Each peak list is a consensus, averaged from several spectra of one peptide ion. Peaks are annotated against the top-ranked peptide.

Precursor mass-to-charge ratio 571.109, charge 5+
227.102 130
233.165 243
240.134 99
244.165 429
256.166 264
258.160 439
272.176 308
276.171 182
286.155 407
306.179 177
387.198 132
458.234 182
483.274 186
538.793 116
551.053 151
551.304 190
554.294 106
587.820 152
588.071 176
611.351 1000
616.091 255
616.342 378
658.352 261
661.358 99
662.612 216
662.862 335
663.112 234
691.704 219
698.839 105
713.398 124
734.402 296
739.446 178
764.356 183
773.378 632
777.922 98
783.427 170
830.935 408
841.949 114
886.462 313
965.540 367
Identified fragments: [(244.165, "y2 +PK"), (611.351, "y6"), (306.179, "y6++"), (739.446, "y7 +K"), (965.540, "y9 +PE"), (483.274, "y9++"), (661.358, "y12++ +VEQ"), (551.304, "y25^5"), (286.155, "b2 +VW"), (538.793, "y10-NH3++"), (258.160, "a2"), (240.134, "int. PAA")]
Candidates:
#1 VWIFKGEILGGM[+57.0215]AAVEQPEKPAAQPK, 65%
#2 VWIFK[+57.0215]GEILGGMAAVEQPEKPAAQPK, 15%
#3 VWIFKGE[+57.0215]ILGGMAAVEQPEKPAAQPK, 10%
These differ only in where the modification sits.

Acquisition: Species sampled: Escherichia coli. Precursor fragmentation: HCD.